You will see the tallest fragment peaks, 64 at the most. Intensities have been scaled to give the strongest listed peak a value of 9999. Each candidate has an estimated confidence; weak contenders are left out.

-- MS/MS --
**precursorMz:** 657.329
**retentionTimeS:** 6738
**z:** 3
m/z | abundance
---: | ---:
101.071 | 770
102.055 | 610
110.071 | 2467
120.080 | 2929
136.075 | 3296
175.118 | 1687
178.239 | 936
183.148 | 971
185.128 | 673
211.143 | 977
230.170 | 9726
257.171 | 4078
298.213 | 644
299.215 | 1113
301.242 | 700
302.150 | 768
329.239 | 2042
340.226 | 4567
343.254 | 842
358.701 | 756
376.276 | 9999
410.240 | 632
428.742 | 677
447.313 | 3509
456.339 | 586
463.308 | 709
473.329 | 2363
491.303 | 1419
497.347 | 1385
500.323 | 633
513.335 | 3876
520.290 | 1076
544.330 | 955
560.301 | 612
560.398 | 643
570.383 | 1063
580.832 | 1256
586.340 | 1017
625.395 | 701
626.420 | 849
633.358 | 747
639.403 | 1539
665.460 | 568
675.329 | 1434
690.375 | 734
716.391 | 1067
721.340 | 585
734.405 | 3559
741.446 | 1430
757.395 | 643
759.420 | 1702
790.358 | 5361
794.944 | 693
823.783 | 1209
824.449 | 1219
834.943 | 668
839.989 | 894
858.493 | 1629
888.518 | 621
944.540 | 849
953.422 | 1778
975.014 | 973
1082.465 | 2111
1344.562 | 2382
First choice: (+229.16)-SGWDDYEFDIHK(+229.16)
How sure: near certain
PTMs: a TMT 6/10/11-plex tag on the N-terminus and a TMT 6/10/11-plex tag on K12; Molecular formula: C85[13C]8H130N18[15N]2O27; Explained intensity: 49%; Bond coverage: 9 of 11; Taxon: Felis catus
Ion assignments:
102.055,immonium E
110.071,immonium H
120.080,immonium F
136.075,immonium Y
230.170,intact tag
257.171,y2++
376.276,y1
513.335,y2
560.301,b3
626.420,y3
675.329,b4
741.446,y4
790.358,b5
888.518,y5
953.422,b6
1082.465,b7
1344.562,b9

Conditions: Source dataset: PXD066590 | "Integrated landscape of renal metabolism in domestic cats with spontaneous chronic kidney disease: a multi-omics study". Sample species: Felis catus. Conditions of this sample: material: kidney cortex. Digested with trypsin. Data were collected on Orbitrap Fusion Lumos.